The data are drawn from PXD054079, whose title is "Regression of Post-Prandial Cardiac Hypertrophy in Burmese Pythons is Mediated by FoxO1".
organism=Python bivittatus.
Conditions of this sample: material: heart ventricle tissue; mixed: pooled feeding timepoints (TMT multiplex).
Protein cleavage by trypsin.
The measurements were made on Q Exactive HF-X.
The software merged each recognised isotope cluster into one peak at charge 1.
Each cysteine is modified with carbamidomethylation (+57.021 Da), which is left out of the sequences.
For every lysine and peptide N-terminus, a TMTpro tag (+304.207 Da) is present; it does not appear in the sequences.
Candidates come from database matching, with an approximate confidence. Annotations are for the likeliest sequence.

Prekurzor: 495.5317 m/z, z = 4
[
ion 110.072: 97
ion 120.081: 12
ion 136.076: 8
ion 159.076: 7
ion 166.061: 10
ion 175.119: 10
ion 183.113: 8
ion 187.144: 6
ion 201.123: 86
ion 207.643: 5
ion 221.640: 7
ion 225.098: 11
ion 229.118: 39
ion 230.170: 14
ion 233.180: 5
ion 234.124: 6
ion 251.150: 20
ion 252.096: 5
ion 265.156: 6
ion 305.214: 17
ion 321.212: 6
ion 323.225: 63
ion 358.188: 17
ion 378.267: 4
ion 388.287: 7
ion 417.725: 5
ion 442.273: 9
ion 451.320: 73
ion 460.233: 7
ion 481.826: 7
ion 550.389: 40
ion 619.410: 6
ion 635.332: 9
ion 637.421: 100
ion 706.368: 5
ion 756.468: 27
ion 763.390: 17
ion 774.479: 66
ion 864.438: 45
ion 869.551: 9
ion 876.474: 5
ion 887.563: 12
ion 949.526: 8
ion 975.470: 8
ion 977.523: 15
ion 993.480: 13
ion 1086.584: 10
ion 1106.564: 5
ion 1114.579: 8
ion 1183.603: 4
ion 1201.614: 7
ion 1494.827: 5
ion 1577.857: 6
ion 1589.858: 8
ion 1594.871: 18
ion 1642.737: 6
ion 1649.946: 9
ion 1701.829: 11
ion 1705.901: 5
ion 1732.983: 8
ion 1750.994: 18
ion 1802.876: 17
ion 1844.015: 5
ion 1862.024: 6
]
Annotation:
- 451.320: y1 +K
- 550.389: y2 +V
- 637.421: y3 +S
- 774.479: y4 +H
- 887.563: y5 +I
- 977.523: b7
- 619.410: y3-H2O
- 756.468: y4-H2O
- 869.551: y5-H2O
- 949.526: a7
- 159.076: int(TG)
- 201.123: int(DI-CO)
- 225.098: int(HS)
- 229.118: int(DI)
- 251.150: int(IH)
- 110.072: Imm-H
- 305.214: cleaved tag
Peptide: VETGATNDIHSVK, secure
Molecular formula: C73[13C]14H145N19[15N]4O28; Calculated monoisotopic mass: 1978.0980 Da; Error: -0.2 ppm; Cleavages seen: 6 of 12; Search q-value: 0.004; Protein: Filamin-C (FLNC, A0A9F5IMK9); Protein's organism: Python bivittatus; Observed mass: 1978.098 Da; Order not shown by the fragments: V1-N7